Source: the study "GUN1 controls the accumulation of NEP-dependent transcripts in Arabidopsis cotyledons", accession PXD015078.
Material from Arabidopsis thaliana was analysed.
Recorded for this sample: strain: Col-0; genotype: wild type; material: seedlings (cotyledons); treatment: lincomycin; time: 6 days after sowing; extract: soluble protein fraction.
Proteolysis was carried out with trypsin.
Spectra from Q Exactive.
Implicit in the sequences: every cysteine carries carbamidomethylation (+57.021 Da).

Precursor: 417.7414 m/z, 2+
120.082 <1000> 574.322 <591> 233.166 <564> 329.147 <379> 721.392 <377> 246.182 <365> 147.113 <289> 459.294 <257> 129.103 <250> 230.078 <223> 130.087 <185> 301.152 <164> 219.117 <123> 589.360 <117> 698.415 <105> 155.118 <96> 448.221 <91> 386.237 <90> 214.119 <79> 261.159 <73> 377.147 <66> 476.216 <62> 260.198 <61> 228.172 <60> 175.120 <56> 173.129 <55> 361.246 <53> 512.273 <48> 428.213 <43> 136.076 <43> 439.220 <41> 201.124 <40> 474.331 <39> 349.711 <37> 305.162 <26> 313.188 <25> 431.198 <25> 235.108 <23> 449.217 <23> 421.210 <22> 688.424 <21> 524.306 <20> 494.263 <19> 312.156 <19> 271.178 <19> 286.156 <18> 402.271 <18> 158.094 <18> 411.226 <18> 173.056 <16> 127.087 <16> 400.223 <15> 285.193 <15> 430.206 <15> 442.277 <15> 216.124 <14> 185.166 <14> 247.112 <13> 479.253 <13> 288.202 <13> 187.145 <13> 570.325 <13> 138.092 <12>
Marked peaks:
* 147.113 = y1 +K
* 246.182 = y2 +V
* 402.271 = y4 +GV
* 459.294 = y5 +G
* 574.322 = y6 +D
* 721.392 = y7 +F
* 261.159 = b2 +LF
* 129.103 = y1-H2O
* 130.087 = y1-NH3
* 228.172 = y2-H2O
* 233.166 = a2
* 173.056 = DG internal
* 214.119 = GGV internal
* 230.078 = DGG internal
* 313.188 = GGVV internal
* 329.147 = DGGV internal
* 377.147 = FDGG internal
* 120.082 = immonium F
Rank 1: LFDGGVVK (confidence 99%)
Modifications: none
Elemental formula: C39H63N9O11
Precursor error: +4.2 ppm
Share of listed intensity explained: 73%
Neutral mass: 833.468 Da
Order not fixed by the main ion series: G5-V6